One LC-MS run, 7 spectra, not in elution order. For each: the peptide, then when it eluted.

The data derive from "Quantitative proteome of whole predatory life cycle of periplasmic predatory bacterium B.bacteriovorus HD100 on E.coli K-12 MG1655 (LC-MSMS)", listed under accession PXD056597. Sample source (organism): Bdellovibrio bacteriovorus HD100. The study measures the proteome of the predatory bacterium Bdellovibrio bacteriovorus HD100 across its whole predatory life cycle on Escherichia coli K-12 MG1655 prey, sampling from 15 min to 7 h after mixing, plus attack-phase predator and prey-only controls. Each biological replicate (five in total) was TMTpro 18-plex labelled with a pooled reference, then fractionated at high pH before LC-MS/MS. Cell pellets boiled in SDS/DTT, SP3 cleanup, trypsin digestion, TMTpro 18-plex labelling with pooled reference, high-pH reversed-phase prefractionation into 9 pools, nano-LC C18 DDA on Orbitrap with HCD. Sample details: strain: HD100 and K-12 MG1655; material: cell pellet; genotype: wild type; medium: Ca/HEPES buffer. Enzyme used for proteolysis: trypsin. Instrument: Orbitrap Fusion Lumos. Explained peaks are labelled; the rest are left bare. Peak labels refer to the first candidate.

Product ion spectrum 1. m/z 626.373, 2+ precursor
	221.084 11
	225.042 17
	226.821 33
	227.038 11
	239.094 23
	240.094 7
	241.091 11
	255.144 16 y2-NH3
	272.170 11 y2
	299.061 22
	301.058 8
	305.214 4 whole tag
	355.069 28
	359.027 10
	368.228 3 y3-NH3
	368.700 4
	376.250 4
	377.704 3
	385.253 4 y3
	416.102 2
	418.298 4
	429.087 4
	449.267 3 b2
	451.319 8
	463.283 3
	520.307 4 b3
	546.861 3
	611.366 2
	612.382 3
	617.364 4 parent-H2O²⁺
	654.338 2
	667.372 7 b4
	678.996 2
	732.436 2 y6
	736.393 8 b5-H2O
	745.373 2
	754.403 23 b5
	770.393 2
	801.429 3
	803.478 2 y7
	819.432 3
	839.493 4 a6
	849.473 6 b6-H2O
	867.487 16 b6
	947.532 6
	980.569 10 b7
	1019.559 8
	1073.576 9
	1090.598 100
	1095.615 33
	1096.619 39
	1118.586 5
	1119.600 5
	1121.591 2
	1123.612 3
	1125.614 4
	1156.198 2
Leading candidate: (+304.21)-GSAFSLLPR [0.99]
Elution time: 74.2 minutes

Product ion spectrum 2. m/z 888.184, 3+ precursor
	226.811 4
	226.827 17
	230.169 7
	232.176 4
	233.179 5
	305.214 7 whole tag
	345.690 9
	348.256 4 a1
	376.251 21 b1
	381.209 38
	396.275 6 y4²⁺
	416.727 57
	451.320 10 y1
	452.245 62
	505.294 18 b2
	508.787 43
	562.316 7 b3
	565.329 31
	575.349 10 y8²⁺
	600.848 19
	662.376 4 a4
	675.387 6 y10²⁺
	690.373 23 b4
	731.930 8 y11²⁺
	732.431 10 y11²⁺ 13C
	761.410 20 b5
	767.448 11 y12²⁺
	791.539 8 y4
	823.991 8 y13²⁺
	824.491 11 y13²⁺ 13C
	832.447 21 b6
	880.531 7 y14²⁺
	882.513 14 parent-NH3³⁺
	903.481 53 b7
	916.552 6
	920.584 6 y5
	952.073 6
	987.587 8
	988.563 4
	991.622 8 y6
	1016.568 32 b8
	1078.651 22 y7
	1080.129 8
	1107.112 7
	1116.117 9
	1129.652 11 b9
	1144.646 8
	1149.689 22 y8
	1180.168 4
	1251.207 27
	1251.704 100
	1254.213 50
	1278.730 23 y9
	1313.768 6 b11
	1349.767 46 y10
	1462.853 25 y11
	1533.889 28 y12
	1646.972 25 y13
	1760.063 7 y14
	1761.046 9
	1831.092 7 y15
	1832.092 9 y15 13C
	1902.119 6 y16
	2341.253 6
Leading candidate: (+304.21)-AEGQAAAILAIAEASAEALRK(+304.21) [0.99]
Elution time: 92.5 minutes

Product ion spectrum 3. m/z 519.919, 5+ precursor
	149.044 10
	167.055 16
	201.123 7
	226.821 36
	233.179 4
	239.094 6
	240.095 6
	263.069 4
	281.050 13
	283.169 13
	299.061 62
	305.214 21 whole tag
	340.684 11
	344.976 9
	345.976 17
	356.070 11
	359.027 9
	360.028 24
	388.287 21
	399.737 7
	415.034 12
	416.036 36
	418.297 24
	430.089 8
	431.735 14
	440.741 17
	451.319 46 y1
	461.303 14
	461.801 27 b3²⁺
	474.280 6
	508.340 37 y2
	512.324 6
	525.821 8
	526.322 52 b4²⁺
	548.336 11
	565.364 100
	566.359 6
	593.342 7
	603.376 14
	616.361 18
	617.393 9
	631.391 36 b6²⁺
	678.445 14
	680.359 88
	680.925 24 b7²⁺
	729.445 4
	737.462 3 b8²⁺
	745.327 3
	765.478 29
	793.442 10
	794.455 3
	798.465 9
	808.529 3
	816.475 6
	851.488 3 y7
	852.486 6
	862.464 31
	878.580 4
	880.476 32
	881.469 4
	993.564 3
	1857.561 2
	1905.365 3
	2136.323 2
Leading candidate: (+304.21)-ANK(+304.21)EPLVLGITGTGGAGK(+304.21) [0.90]; alternatively (+304.21)-ANK(+304.21)EPLVLGITGTGAGGK(+304.21) [0.10]
The peaks leave doubt about the order of one residue pair.
Further peaks fit a co-eluting peptide: (+304.21)-LM(+15.99)DLSINK(+304.21) (3+), giving y2 565.364, y3 678.445, b3 680.359, y4 765.478, b4 793.442, b5 880.476, b6 993.564
Elution time: 71.0 minutes

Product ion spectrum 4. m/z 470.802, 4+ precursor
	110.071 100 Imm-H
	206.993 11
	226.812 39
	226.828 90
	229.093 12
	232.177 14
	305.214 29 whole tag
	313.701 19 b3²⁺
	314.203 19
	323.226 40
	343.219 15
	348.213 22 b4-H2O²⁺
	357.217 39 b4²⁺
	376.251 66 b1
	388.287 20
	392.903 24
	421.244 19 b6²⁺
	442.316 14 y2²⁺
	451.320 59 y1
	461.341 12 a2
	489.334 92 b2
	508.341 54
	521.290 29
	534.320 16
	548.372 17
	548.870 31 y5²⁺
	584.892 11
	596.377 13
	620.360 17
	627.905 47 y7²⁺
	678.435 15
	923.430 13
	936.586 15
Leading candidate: (+304.21)-AIHSAGGVK(+304.21)K(+304.21) [0.99]
Elution time: 40.6 minutes

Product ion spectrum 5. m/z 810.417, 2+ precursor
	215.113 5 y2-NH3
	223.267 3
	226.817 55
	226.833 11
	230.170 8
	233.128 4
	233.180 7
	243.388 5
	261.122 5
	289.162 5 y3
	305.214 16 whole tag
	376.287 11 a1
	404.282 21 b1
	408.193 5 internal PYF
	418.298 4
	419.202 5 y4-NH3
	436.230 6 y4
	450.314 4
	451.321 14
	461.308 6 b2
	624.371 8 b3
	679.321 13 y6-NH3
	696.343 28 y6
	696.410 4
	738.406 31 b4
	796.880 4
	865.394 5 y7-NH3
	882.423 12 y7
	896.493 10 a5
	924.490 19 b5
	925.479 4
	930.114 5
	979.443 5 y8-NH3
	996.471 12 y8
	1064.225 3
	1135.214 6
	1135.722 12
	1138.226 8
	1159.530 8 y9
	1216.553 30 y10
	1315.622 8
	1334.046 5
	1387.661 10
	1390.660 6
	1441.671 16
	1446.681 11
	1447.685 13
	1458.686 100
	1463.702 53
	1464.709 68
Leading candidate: (+304.21)-VGYNWPYFGGR [0.99]
Elution time: 78.5 minutes

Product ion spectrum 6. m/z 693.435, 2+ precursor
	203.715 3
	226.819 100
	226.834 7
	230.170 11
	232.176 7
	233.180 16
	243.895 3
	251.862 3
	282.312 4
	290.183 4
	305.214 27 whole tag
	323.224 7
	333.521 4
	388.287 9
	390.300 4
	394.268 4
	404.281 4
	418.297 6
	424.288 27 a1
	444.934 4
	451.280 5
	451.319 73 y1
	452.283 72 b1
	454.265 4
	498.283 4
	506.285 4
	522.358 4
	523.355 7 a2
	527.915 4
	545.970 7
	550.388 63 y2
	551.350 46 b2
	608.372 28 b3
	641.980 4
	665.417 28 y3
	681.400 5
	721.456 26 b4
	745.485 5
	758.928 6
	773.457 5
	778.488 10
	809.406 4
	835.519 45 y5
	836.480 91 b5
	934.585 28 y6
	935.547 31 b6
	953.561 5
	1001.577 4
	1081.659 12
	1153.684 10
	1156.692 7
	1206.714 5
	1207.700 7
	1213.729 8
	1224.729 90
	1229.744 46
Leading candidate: (+304.21)-FVGLDVK(+304.21) [0.99]
Elution time: 75.2 minutes

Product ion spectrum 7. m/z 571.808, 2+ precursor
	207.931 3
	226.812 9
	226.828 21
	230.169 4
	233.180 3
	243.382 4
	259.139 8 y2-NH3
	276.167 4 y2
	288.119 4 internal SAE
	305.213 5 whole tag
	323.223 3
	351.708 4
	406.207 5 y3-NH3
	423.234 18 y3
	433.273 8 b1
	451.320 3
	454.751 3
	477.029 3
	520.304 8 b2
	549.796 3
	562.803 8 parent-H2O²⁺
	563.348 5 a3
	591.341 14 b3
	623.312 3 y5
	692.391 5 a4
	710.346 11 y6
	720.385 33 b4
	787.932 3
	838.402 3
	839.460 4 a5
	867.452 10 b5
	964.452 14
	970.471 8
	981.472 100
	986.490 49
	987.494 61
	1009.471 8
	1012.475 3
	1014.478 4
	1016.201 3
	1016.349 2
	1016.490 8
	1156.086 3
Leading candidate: (+304.21)-QSAEFTR [0.98]
Elution time: 34.9 minutes